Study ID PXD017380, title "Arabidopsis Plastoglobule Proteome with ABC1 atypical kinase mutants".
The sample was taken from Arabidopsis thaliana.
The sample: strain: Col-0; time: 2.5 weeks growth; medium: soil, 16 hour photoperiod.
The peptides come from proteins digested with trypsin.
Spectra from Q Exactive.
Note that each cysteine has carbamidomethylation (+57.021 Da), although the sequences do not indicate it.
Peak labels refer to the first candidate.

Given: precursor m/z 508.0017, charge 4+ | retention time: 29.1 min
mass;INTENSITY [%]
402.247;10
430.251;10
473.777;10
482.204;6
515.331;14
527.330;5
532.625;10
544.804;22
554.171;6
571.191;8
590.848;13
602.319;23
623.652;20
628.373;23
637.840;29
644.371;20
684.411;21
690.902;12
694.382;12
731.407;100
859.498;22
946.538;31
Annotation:
ion	m/z
y3	402.247
y4	515.331
y5	644.371
y6	731.407
y7	859.498
y7(2+)	430.251
y8	946.538
y8(2+)	473.777
y10(2+)	544.804
y11(2+)	602.319
y12(2+)	637.840
y13(2+)	694.382
y15(3+)	532.625
y18(3+)	623.652
b5	571.191
Interpretation: CSDAHAIADAASKSEINLR
Reliability: 99%
Molecular formula: C82H137N27O31S | Calculated mass: 2027.9695 Da | Explained intensity: 80% | Residues whose order the peaks leave open: S2-A4, N17-R19